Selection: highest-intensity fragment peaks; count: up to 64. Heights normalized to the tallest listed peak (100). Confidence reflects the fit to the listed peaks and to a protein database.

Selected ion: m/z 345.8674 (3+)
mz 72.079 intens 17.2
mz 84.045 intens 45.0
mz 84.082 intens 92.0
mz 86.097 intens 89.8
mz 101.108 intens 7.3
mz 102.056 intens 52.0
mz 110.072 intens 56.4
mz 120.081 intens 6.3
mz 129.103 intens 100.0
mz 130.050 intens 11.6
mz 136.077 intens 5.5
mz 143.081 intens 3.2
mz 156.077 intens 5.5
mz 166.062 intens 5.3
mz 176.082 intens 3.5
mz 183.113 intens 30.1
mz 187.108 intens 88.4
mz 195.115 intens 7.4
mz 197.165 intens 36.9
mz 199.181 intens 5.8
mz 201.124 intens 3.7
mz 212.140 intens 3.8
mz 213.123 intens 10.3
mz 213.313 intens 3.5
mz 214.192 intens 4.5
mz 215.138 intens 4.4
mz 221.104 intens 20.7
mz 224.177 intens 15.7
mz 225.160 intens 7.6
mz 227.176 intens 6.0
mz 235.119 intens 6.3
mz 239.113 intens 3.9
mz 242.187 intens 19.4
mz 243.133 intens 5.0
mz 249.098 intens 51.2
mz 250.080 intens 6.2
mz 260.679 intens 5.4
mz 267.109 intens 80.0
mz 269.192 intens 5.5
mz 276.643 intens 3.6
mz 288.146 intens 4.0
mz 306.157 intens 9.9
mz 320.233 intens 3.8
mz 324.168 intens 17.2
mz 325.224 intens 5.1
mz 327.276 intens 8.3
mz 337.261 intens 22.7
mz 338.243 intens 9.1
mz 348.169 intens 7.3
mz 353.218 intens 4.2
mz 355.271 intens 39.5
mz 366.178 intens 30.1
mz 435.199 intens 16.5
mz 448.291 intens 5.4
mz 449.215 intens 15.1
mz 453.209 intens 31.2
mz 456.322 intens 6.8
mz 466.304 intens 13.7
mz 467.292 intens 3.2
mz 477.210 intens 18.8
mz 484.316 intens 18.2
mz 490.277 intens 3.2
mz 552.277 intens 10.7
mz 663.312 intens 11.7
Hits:
- KLLEVEHPA (0.99)
Precursor mass error: +4.2 ppm
Share of listed intensity explained: 72%
Backbone bonds with an ion: 6 of 8
Observed mass: 1034.580 Da
Assigned peaks: {"84.045": "immonium E-H2O", "84.082": "immonium K-NH3", "86.097": "immonium L/I", "101.108": "a1", "102.056": "immonium E", "110.072": "immonium H", "187.108": "y2", "199.181": "LL-CO internal", "214.192": "a2", "215.138": "LE-CO internal", "224.177": "b2-H2O", "225.160": "b2-NH3", "227.176": "LL internal", "235.119": "HP internal", "239.113": "EH-CO internal", "242.187": "b2", "243.133": "LE internal", "249.098": "EH-H2O internal", "267.109": "EH internal", "276.643": "y5++", "306.157": "y3-H2O", "324.168": "y3", "327.276": "a3", "337.261": "b3-H2O", "338.243": "b3-NH3", "348.169": "VEH-H2O internal", "355.271": "b3", "366.178": "VEH internal", "435.199": "y4-H2O", "453.209": "y4", "456.322": "a4", "466.304": "b4-H2O", "467.292": "b4-NH3", "484.316": "b4", "552.277": "y5", "663.312": "y6-H2O"}

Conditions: In terms of species, the sample is from Homo sapiens. Recorded for this sample: extract: MHC class I immunoprecipitated peptides. Digestion enzyme: none used. Acquisition was done on orbitrap.